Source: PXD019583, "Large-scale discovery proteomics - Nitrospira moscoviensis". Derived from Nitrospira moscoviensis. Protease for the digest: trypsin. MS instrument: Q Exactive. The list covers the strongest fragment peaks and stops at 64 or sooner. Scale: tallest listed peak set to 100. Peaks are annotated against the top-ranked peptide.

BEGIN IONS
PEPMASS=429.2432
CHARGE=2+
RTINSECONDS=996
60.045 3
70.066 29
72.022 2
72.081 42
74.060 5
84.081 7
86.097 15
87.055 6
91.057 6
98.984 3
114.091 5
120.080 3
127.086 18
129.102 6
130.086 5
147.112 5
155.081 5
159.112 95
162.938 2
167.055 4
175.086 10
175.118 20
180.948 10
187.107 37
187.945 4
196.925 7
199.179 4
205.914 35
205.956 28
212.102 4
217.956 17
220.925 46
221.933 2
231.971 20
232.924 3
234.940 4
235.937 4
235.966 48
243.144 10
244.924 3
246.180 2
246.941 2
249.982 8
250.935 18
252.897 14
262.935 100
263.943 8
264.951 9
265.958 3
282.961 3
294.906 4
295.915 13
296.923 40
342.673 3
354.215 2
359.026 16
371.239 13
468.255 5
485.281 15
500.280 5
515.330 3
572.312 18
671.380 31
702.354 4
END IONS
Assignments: 175.118 y_1, 485.281 y_4, 243.144 y_4^2, 572.312 y_5, 671.380 y_6, 187.107 b_2, 468.255 y_4-17, 60.045 a_1, 159.112 a_2, 70.066 imm P, 72.081 imm V, 87.055 imm N
Assignment: SVVSPNVR (almost certain, 98%)
Chemical formula: C36H64N12O12
Share of listed intensity explained: 34%
Backbone bonds with an ion: 4 of 7
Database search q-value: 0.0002
Precursor neutral mass: 856.472 Da
Residues whose order the peaks leave open: S1-V2, P5-V7